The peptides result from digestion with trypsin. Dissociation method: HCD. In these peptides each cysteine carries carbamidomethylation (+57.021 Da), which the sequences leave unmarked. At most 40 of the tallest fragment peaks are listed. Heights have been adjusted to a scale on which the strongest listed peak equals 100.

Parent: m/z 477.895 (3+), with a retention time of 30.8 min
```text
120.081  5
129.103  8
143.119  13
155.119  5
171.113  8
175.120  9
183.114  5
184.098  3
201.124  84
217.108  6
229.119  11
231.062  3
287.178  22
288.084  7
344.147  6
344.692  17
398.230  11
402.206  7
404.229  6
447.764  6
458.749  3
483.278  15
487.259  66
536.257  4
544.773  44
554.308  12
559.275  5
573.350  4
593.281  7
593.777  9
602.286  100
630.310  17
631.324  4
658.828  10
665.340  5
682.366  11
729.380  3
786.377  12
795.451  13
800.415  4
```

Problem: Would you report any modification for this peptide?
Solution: Yes, the peptide has deamidation on N1.

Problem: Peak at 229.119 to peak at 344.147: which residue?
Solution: A gap of 115.028 fits aspartate (D), residue mass 115.027.

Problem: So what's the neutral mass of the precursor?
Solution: 1430.663 Da, where the mass equals 3 times (m/z − 1.00728).

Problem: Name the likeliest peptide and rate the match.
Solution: {"N[Deamidated]LDDGIDDERLR": "99%"}

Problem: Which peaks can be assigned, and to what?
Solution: y1 +R = 175.120; y4 +ERL = 573.350; y4^2+ = 287.178; y5^2+ +D = 344.692; y6^2+ +D = 402.206; y7^2+ +I = 458.749; y8^2+ +G = 487.259; y9^2+ +D = 544.773; y10^2+ +D = 602.286; y11^2+ +L = 658.828; b2 +N[Deamidated]L = 229.119; b3 +D = 344.147; y6-NH3 = 786.377; y9-NH3^2+ = 536.257; y10-H2O^2+ = 593.281; y10-NH3^2+ = 593.777; a2 = 201.124; GI-CO internal = 143.119; GI internal = 171.113; DD internal = 231.062; DDG internal = 288.084

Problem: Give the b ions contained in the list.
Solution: b2 and b3.